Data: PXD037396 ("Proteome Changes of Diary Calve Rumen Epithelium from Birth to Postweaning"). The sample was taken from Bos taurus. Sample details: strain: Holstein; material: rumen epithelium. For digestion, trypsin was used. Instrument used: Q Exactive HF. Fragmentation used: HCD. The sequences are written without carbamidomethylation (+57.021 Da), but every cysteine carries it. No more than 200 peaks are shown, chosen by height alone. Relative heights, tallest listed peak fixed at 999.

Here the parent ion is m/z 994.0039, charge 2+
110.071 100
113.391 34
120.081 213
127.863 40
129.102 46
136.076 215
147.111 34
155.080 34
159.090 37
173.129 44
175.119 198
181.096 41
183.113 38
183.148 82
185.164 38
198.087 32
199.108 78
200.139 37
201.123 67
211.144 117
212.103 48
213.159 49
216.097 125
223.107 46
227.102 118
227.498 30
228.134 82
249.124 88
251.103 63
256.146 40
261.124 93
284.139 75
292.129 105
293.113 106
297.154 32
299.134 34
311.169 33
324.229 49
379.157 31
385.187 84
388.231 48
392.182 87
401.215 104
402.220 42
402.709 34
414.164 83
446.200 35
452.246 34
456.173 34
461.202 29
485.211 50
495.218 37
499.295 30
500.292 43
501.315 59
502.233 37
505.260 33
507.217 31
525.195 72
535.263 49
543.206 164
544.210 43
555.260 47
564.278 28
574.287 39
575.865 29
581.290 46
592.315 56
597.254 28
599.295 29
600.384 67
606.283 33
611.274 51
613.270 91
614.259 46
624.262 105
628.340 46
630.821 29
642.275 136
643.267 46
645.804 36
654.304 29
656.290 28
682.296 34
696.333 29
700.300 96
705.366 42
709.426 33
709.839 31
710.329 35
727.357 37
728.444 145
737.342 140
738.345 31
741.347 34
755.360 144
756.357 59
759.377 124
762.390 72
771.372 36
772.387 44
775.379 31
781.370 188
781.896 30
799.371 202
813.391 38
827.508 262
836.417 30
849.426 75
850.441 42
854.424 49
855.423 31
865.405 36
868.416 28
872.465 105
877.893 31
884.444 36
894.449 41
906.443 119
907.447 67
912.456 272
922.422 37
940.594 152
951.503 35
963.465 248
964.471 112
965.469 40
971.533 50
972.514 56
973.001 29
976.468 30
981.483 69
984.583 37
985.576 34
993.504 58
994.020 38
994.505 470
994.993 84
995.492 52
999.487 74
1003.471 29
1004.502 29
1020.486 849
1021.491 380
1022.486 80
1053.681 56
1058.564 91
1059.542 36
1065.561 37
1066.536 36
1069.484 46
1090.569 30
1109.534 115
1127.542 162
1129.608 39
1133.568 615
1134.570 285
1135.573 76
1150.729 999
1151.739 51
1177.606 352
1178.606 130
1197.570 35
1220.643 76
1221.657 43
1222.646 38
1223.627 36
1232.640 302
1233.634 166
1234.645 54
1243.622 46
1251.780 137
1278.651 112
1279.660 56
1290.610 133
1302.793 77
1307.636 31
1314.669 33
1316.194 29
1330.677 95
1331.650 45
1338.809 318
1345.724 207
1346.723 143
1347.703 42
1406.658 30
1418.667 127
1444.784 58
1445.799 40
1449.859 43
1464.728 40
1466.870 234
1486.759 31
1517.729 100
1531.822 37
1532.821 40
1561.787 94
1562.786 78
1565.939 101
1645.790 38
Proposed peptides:
- SYYEVLVLGGGSGGISMAAR	high, 99%
Modified residues: none | Molecular formula: C87H139N23O28S | Theoretical neutral mass: 1985.9881 Da | Matched intensity: 34% | Precursor neutral mass: 1985.993 Da
Fragment matches: 136.076 -> immonium Y | 175.119 -> y1 | 223.107 -> a2 | 228.134 -> int. LGG | 251.103 -> b2 | 392.182 -> int. YEV | 414.164 -> b3 | 456.173 -> int. YYE | 502.233 -> y12-NH3++ | 505.260 -> int. YEVL | 525.195 -> b4-H2O | 535.263 -> y5 | 543.206 -> b4 | 544.210 -> b4 iso1 | 624.262 -> b5-H2O | 642.275 -> b5 | 705.366 -> y7 | 737.342 -> b6-H2O | 738.345 -> b6-H2O iso1 | 755.360 -> b6 | 756.357 -> b6 iso1 | 762.390 -> y8 | 836.417 -> b7-H2O | 849.426 -> y9 | 854.424 -> b7 | 855.423 -> b7 iso1 | 906.443 -> y10 | 907.447 -> y10 iso1 | 963.465 -> y11 | 964.471 -> y11 iso1 | 965.469 -> y11 iso2 | 1020.486 -> y12 | 1021.491 -> y12 iso1 | 1022.486 -> y12 iso2 | 1133.568 -> y13 | 1134.570 -> y13 iso1 | 1135.573 -> y13 iso2 | 1232.640 -> y14 | 1233.634 -> y14 iso1 | 1234.645 -> y14 iso2 | 1345.724 -> y15 | 1346.723 -> y15 iso1 | 1444.784 -> y16 | 1445.799 -> y16 iso1